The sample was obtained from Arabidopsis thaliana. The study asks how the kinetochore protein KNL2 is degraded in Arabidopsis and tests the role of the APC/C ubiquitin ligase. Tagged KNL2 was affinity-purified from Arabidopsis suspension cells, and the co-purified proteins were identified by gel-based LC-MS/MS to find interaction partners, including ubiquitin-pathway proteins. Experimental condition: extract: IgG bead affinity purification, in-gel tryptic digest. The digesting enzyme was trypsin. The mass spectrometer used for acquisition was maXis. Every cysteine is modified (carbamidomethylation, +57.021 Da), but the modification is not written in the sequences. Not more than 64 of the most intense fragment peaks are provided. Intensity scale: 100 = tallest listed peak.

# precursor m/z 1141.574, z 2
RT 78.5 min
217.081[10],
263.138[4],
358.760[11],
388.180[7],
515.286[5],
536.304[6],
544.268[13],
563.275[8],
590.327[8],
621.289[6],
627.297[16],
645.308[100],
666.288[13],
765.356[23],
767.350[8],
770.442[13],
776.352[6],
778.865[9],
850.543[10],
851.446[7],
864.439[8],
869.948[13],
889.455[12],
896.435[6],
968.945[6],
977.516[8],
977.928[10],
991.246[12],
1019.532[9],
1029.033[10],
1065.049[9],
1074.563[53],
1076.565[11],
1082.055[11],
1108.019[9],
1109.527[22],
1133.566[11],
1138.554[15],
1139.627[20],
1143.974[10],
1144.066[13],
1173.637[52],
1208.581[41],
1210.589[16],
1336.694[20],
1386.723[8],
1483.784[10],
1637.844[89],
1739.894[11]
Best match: DLLSDTPGFYVPLVVDETSSK
How sure: 0.99
Calculated mass: 2281.1366 Da | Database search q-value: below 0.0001
Assigned peaks: int DT 217.081; int YV 263.138; b5 544.268; b6-18 627.297; b6 645.308; y6 666.288; y7 765.356; y8 864.439; y16^2 869.948; y9 977.516; y10 1074.563; b10 1109.527; y11 1173.637; b11 1208.581; y12 1336.694; y13 1483.784; y15 1637.844